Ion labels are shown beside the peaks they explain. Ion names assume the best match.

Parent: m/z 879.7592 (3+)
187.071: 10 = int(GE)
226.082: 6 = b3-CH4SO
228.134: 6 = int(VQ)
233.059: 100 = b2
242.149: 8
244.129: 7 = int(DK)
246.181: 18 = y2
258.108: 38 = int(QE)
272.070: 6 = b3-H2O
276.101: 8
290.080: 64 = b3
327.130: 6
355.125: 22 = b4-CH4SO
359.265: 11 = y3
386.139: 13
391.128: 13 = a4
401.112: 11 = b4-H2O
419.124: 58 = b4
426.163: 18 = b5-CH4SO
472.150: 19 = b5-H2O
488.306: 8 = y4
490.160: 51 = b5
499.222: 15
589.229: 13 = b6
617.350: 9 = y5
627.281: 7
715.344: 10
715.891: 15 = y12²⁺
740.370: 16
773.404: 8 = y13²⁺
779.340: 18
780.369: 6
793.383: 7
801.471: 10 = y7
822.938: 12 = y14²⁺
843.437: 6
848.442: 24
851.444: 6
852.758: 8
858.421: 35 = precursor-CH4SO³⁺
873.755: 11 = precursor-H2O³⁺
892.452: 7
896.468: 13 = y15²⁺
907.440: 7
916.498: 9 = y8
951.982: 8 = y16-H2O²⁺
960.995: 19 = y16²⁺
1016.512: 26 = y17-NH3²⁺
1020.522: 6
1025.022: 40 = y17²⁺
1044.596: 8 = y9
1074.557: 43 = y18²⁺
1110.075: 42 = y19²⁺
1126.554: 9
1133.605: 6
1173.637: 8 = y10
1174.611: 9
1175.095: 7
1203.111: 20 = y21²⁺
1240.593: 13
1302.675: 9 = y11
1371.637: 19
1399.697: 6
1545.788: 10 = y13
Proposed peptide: [Formyl]-GM[Oxidation]GEAVQEFVDKEEKDAIEELVK (90%)
Chemical formula: C113H181N27O43S
Calculated monoisotopic mass: 2636.2527 Da
Error: +1.2 ppm
Intensity explained: 77%
Bond coverage: 19 of 22
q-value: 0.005
Species: Homo sapiens
Precursor neutral mass: 2636.256 Da

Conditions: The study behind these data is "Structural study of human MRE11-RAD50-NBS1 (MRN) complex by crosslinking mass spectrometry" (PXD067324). The sample originates from Homo sapiens. MRN (Expi293F) with 80 bp dsDNA, ATP and ATM crosslinked with BS3, SDS-PAGE, in-gel trypsin digestion, C18 StageTips; EASY-nLC 1200 55 cm C18 column, Orbitrap Exploris 480 DDA top10, stepped HCD; xiSEARCH crosslink search. Proteins were digested with trypsin. Acquisition instrument: Orbitrap Exploris 480. Fragment m/z values are singly charged equivalents where a charge could be assigned, and as recorded otherwise.